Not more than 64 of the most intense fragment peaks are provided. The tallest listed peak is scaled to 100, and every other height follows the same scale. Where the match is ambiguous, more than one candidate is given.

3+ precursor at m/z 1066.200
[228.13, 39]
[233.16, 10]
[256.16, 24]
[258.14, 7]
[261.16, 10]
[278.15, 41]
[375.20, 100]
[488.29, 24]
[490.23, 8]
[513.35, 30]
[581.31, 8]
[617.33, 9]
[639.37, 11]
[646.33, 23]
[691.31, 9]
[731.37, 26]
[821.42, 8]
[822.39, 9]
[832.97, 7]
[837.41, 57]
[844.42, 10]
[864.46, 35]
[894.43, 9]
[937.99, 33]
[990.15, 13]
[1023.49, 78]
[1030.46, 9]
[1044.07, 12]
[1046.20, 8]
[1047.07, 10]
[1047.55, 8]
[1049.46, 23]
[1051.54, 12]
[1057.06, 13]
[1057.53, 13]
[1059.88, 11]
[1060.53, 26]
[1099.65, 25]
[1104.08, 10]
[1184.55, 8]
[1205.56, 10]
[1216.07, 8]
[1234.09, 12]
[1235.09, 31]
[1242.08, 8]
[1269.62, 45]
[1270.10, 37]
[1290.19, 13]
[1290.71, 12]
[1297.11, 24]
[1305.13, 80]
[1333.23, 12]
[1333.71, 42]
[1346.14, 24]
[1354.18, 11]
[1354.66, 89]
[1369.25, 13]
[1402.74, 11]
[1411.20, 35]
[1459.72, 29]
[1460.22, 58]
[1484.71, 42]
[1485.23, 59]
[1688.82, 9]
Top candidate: NIFLVAATLRPETMFGQTNC(cam)WVRPDMK as its M+1 isotope
Conf.: 90%
Modified residues: carbamidomethylation on C20
Elemental formula: C142H223N39O39S3
Bond coverage: 11 of 26
Annotation:
y2 278.15
y4 490.23
y5 646.33
y9 1205.56
y20^2+ 1234.09
y21^2+ 1269.62
y22^2+ 1305.13
y23^2+ 1354.66
y24^2+ 1411.20
y25^2+ 1484.71
y25^3+ 990.15
b2 228.13
b3 375.20
b4 488.29
b10 1099.65
b25^2+ 1459.72
y23-NH3^2+ 1346.14
p-H2O^3+ 1059.88
internal IF-CO 233.16
internal IF 261.16
b25^2+ M+1 1460.22

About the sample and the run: The biological material was derived from Homo sapiens. Recorded for this sample: material: glioblastoma cell line cells. The data were collected using HCD fragmentation.